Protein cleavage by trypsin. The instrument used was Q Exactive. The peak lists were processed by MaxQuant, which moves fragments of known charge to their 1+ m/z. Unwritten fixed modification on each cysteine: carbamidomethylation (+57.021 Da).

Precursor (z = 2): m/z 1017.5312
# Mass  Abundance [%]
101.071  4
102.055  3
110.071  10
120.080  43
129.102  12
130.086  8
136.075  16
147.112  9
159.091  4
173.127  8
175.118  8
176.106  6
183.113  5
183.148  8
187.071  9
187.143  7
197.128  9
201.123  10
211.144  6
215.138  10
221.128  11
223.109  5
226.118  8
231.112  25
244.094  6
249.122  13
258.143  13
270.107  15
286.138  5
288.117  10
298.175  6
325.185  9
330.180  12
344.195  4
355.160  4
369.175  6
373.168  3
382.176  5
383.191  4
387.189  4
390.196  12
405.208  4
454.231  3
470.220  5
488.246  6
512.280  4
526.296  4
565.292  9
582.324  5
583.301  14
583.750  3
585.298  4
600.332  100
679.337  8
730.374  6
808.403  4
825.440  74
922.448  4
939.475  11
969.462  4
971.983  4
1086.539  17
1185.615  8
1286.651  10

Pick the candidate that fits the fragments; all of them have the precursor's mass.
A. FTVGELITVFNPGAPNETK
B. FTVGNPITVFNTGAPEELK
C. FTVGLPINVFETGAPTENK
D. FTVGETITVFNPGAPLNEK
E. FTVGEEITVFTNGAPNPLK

D

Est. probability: 99%
Peak labels:
600.332,y5
825.440,y8
120.080,immonium F
231.112,b2-18
1086.539,y10
270.107,int. GET-18
583.301,y5-17
249.122,b2
258.143,y2-18
330.180,b3-18
390.196,y3
129.102,y1-18
221.128,a2
939.475,y9
201.123,int. TV
215.138,int. TI
1286.651,y12
288.117,int. GET
147.112,y1
325.185,int. PLN
187.071,int. GE
197.128,int. TI-18
130.086,y1-17
226.118,int. PGA
173.127,int. TV-28
1185.615,y11
183.148,int. PL-28
187.143,int. TI-28
211.144,int. PL
730.374,b7-18
183.113,int. TV-18
582.324,y5-18
286.138,int. VGE
405.208,b4
922.448,y9-17
808.403,y8-17
373.168,y3-17
102.055,immonium E